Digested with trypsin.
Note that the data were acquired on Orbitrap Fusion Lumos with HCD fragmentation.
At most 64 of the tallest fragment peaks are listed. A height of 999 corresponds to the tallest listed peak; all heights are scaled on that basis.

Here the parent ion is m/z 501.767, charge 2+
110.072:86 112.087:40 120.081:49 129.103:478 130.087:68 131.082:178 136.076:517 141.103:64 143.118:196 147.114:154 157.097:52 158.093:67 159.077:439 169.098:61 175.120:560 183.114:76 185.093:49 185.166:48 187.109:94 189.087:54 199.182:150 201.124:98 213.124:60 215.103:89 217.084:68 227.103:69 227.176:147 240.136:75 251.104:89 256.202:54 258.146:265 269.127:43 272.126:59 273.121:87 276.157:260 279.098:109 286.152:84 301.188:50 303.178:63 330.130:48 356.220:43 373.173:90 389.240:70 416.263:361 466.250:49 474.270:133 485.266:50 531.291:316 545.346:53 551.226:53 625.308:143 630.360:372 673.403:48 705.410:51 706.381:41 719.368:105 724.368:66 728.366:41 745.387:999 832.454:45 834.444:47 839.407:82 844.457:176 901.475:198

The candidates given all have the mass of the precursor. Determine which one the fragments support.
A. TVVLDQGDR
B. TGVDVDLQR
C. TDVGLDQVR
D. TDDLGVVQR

Best fit: B
How many b and y ions does each candidate match? 3 for A, 11 for B, 5 for C and 4 for D.

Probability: 0.99
Peak assignments: 112.087 (imm. R-NH3) | 129.103 (GV-CO internal) | 131.082 (a2+) | 157.097 (GV internal) | 158.093 (y1-NH3+) | 159.077 (b2+) | 175.120 (y1+) | 187.109 (VD-CO internal) | 215.103 (VD internal) | 240.136 (b3-H2O+) | 258.146 (b3+) | 272.126 (GVD internal) | 286.152 (y2-NH3+) | 303.178 (y2+) | 330.130 (DVD internal) | 373.173 (b4+) | 416.263 (y3+) | 531.291 (y4+) | 630.360 (y5+) | 728.366 (y6-NH3+) | 745.387 (y6+) | 844.457 (y7+) | 901.475 (y8+)